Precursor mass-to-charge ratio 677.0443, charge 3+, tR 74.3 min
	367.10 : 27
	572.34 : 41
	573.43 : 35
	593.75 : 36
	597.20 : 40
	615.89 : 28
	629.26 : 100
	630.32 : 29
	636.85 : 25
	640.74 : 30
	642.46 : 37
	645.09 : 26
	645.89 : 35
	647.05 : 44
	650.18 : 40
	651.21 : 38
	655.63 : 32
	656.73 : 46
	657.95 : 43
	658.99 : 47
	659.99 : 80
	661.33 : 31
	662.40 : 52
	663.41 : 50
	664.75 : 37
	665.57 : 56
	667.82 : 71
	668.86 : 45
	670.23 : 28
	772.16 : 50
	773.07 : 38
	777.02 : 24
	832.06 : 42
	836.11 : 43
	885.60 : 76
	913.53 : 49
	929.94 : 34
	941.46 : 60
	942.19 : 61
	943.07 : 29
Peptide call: AVLNPM[Oxidation]AAVFGGIVGQEVIK (0.90)
Formula: C92H153N23O26S
Theoretical neutral mass: 2028.1078 Da
Mass error: +1.6 ppm
Bonds covered: 4 of 19
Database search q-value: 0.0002
Neutral mass: 2028.111 Da
Residues whose order the peaks leave open: A1-V2, L3-A7, A8-I13, V14-E17, V18-K20
Assigned peaks: 772.16 -> y7, 658.99 -> y13++, 929.94 -> y18++, 629.26 -> b13++, 836.11 -> b17++, 670.23 -> b14-H2O++ or b14-NH3++, 885.60 -> b18++ or y8

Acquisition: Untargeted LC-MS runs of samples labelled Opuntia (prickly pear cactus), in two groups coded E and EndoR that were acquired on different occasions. Peptides were generated by digestion with trypsin. Fragmentation technique: CID. Fragment m/z values are accurate only to about 0.5.